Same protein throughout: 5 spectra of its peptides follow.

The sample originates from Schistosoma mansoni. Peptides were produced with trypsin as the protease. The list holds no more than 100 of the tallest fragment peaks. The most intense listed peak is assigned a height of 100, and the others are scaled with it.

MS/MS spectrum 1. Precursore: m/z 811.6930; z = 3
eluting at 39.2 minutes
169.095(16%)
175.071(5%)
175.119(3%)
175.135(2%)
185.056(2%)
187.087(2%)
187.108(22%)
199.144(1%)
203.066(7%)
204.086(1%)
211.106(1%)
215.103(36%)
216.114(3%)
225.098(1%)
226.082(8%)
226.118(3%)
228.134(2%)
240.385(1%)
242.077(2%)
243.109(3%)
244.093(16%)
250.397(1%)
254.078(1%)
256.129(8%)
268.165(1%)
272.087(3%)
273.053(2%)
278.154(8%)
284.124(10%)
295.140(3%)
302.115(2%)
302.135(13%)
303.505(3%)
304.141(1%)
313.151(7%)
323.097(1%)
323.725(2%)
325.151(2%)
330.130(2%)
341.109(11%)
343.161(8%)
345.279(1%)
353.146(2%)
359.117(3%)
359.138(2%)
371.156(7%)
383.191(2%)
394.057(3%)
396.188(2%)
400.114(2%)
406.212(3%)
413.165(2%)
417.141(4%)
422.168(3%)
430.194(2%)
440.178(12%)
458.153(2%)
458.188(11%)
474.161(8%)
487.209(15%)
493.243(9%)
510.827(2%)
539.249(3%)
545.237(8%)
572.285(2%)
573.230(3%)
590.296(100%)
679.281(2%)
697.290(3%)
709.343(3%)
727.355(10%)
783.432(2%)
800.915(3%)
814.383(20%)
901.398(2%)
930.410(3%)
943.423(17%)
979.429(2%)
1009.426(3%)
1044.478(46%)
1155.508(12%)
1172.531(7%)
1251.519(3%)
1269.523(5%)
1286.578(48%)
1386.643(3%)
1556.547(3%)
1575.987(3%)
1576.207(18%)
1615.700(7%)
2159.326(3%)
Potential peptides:
  VDSSSVGWDDVNQTESHPSQMK: 99%
Annotated peaks:
y2	278.15
y3	406.21
y4	493.24
y5	590.30
y6	727.36
y7	814.38
y8	943.42
y9	1044.48
y10	1172.53
y11	1286.58
y14	1615.70
y15++	901.40
y17++	979.43
b2	215.10
b3	302.14
y5-H2O	572.29
y6-H2O	709.34
y10-NH3	1155.51
b3-H2O	284.12
b4-H2O	371.16
b5-H2O	458.19
a2	187.11
SS internal	175.07
DS-H2O internal	185.06
DS internal	203.07
SH internal	225.10
NQ internal	243.11
PSQ-H2O internal	295.14
WD internal	302.12
PSQ internal	313.15
DDV internal	330.13
WDD internal	417.14
GWDD internal	474.16

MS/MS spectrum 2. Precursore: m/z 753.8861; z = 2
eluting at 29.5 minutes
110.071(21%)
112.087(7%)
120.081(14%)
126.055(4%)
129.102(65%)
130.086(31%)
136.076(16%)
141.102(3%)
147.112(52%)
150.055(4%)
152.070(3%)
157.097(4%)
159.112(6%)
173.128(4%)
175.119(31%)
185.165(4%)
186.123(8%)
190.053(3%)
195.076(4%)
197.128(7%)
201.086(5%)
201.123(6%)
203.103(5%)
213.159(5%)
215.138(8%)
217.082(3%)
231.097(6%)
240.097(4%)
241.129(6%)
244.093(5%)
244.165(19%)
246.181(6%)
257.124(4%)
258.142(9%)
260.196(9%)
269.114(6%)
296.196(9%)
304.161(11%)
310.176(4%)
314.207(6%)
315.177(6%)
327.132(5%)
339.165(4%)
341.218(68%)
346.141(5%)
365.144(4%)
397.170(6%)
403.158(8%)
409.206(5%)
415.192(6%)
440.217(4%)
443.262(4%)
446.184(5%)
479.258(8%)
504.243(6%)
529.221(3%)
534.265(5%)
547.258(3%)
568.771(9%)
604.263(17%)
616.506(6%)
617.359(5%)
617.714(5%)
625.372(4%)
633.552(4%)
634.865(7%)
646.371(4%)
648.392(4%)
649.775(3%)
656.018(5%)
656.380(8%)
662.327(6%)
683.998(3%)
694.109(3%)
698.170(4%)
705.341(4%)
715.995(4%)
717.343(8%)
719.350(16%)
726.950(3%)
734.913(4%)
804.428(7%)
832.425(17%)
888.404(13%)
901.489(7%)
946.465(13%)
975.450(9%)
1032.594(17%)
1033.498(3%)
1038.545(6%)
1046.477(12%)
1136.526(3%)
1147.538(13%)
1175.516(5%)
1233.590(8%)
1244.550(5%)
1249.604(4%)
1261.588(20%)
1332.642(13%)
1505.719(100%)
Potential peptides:
  TRFEQGINSNNVK: 99%
Annotated peaks:
y1	147.11
y2	246.18
y11	1249.60
b4	534.27
b5	662.33
b6	719.35
b7	832.43
b8	946.47
b9	1033.50
b10	1147.54
b11	1261.59
y1-H2O	129.10
y1-NH3	130.09
b2-NH3	241.13
b11-NH3	1244.55
a7	804.43
a11	1233.59
SNNV internal	415.19
immonium R-NH3	112.09
immonium F	120.08

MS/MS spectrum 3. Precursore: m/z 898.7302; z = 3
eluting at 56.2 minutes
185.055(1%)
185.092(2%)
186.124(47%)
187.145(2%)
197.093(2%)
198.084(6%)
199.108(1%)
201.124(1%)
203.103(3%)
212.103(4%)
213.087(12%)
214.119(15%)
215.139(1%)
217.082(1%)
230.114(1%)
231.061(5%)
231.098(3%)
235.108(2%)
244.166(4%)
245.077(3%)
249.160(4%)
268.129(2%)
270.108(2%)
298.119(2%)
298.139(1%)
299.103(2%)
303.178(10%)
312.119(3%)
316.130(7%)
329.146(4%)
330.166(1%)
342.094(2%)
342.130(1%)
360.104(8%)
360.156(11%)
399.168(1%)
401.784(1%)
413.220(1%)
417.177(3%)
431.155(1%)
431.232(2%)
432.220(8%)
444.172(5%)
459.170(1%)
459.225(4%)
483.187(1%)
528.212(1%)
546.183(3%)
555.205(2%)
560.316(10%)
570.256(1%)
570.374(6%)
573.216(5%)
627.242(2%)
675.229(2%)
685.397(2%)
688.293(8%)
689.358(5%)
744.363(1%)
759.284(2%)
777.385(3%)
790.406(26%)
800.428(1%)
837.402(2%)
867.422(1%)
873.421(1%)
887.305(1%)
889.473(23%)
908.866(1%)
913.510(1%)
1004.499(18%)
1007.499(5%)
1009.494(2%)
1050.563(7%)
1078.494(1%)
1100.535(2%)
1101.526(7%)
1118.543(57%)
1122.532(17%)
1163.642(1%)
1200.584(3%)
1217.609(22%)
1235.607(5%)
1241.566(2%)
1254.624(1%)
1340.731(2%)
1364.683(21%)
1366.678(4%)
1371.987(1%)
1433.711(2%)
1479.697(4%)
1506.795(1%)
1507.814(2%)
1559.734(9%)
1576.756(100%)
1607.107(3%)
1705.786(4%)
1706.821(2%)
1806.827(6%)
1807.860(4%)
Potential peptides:
  NVDDEWETEPDFVNDVTEKEQR: 99%
Annotated peaks:
y2	303.18
y3	432.22
y4	560.32
y5	689.36
y6	790.41
y7	889.47
y8	1004.50
y9	1118.54
y10	1217.61
y11	1364.68
y12	1479.70
y13	1576.76
y14	1705.79
b2	214.12
b3	329.15
b4	444.17
b5	573.22
y9-H2O	1100.54
y9-NH3	1101.53
y10-NH3	1200.58
y13-NH3	1559.73
b2-NH3	197.09
b3-NH3	312.12
b5-H2O	555.21
a2	186.12
PD-CO internal	185.09
VT internal	201.12
ET-CO internal	203.10
PD internal	213.09
DD internal	231.06
ET internal	231.10
DE internal	245.08
EW-H2O internal	298.12
EW internal	316.13
DDE-H2O internal	342.09
EPD internal	342.13
DDE internal	360.10
PDF internal	360.16
WET-H2O internal	399.17
WET internal	417.18
DEW internal	431.16
VDDE internal	459.17
PDFV internal	459.23
DDEW internal	546.18
PDFVND internal	688.29
Probable second peptide in the scan: TDLAVTHEAASYNPNHITAQQYFSPNINTQIHLDDIGRPK, 5+, precursor 898.85. Ions: b2 217.08, y2 244.17, b3 330.17, y5 570.37, y6 685.40, y7 800.43, b8 867.42, y8 913.51, b10 1009.49, y9 1050.56, y13 1506.80

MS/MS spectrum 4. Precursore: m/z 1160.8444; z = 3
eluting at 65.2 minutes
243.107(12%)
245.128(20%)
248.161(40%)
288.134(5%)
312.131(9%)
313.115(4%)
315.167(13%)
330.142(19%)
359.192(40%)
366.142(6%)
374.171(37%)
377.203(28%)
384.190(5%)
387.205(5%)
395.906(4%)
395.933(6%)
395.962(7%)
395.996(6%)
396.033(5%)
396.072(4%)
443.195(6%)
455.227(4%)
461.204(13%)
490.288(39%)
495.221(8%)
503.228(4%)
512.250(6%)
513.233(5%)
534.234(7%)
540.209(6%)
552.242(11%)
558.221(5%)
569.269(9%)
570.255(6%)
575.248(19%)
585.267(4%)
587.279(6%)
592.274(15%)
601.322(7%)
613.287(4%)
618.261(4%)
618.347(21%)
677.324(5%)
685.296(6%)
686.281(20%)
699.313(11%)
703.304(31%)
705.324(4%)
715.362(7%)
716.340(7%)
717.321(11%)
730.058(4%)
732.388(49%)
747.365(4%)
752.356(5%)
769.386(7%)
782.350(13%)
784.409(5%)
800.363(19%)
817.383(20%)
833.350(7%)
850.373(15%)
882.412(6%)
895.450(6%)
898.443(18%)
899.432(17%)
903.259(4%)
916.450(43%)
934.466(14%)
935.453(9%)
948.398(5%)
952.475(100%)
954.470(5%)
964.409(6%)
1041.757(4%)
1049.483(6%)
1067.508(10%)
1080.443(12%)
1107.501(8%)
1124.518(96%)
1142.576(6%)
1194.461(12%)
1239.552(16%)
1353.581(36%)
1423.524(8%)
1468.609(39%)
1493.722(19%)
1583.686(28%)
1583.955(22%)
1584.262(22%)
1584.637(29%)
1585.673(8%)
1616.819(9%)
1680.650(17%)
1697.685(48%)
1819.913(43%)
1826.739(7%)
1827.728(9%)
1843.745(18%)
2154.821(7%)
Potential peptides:
  SLNSQGFTVPFESNQFNDDNDGDGYNQLETK: 99%
Annotated peaks:
y2	248.16
y3	377.20
y4	490.29
y5	618.35
y6	732.39
y7	895.45
y8	952.48
y9	1067.51
y10	1124.52
y11	1239.55
y12	1353.58
y13	1468.61
y15	1697.69
y28++	1583.69
b3	315.17
b6	587.28
b9	934.47
y3-H2O	359.19
y5-NH3	601.32
y6-NH3	715.36
y8-NH3	935.45
y9-H2O	1049.48
y10-NH3	1107.50
y15-NH3	1680.65
y16-H2O	1826.74
y16-NH3	1827.73
b4-H2O	384.19
b5-H2O	512.25
b5-NH3	513.23
b6-H2O	569.27
b6-NH3	570.26
b7-H2O	716.34
b7-NH3	717.32
b8-H2O	817.38
b9-H2O	916.45
NQ internal	243.11
PF internal	245.13
NSQ-H2O internal	312.13
NSQ internal	330.14
PFE internal	374.17
PFES internal	461.20
PFESN internal	575.25
PFESNQ internal	703.30

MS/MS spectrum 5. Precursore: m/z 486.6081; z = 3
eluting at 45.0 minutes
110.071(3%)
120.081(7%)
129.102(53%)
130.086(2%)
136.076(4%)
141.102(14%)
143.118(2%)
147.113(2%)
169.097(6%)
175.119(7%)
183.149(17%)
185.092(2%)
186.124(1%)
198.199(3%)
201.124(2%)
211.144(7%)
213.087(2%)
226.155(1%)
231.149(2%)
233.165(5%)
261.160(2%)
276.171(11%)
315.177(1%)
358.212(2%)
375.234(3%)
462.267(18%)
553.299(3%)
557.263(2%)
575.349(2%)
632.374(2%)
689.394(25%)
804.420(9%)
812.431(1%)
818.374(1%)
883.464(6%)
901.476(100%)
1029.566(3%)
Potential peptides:
  APIFKPDGGLSSIR: 99%
Annotated peaks:
y1	175.12
y3	375.23
y4	462.27
y5	575.35
y6	632.37
y7	689.39
y8	804.42
y9	901.48
y10	1029.57
b2	169.10
b9	883.46
y3-NH3	358.21
a2	141.10
PI-CO internal	183.15
PD-CO internal	185.09
LS internal	201.12
PI internal	211.14
PD internal	213.09
KP internal	226.16
IF-CO internal	233.17
IF internal	261.16
FK internal	276.17
immonium F	120.08

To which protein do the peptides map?
Putative cortactin (A0A3Q0KVC0).

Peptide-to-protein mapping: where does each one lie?
NVDDEWETEPDFVNDVTEKEQR (6-27), VDSSSVGWDDVNQTESHPSQMK (192-213), APIFKPDGGLSSIR (214-227), TRFEQGINSNNVK (228-240), SLNSQGFTVPFESNQFNDDNDGDGYNQLETK (348-378).

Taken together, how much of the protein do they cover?
covered=102; length=458 residues; coverage=22%